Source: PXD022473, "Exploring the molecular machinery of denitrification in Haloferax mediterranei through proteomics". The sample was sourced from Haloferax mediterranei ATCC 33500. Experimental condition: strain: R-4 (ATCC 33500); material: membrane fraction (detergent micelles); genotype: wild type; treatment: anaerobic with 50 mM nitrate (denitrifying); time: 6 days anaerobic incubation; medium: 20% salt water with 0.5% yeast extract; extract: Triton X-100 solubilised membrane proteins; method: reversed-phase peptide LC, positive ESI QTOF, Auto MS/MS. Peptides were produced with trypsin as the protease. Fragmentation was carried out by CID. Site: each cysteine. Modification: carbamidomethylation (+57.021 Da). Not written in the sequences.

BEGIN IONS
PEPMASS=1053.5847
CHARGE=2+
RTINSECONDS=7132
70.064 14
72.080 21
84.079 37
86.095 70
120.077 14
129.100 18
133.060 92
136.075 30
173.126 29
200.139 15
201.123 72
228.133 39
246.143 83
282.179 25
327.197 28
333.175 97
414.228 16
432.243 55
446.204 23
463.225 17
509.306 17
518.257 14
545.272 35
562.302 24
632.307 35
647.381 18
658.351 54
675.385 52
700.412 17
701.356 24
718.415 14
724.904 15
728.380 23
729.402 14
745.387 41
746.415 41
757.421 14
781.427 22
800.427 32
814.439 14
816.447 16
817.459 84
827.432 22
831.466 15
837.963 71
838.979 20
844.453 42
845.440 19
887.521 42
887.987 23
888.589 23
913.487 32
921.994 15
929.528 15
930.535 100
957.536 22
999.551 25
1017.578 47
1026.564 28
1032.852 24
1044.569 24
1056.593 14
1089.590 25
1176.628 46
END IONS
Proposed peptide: VSGFK[+43.0058]IAAISGPYLNLVSLN 85%
Modified residues: carbamylation on K5 | Elemental formula: C97H156N24O28 | Calculated monoisotopic mass: 2105.1521 Da | Share of listed intensity explained: 62% | Organism: Haloferax mediterranei | Precursor neutral mass: 2105.155 Da
Marked peaks: 70.064 is imm(P), 72.080 is imm(V), 86.095 is imm(L/I), 133.060 is y1, 136.075 is imm(Y), 201.123 is int IS, 228.133 is y2-H2O, 246.143 is y2, 333.175 is y3, 414.228 is y4-H2O, 432.243 is y4, 545.272 is b5-NH3, 562.302 is b5, 658.351 is b6-NH3, 675.385 is b6, 729.402 is b7-NH3, 746.415 is b7, 781.427 is b15++, 800.427 is b8-NH3, 817.459 is b8, 837.963 is b16++, 921.994 is b18-H2O++, 930.535 is b9, 999.551 is b10-H2O, 1017.578 is b10, 1044.569 is prec-H2O++, 1056.593 is b11-H2O, 1089.590 is y10, 1176.628 is y11